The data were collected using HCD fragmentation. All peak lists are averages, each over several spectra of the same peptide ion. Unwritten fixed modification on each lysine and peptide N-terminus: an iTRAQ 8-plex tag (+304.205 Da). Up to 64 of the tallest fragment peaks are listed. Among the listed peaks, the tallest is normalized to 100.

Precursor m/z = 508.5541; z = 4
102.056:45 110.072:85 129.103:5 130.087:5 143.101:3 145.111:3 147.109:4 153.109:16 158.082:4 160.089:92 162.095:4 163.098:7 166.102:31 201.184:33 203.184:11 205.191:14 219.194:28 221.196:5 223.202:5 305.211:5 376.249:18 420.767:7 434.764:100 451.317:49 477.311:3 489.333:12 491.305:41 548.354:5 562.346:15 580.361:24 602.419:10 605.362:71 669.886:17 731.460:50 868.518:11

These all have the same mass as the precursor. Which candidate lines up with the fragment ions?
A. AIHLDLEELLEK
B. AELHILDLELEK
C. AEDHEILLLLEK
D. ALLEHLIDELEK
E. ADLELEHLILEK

D, sequence ALLEHLIDELEK. Compare the matched b and y ions: 5 for A, 8 for B, 4 for C, 11 for D and 4 for E.

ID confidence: 0.99
Identified fragments:
  102.056 imm(E)
  110.072 imm(H)
  305.211 whole tag
  376.249 b1
  434.764 b5^2
  451.317 y1
  489.333 b2
  491.305 b6^2
  562.346 y2-H2O
  580.361 y2
  602.419 b3
  605.362 b8^2
  669.886 b9^2
  731.460 b4
  868.518 b5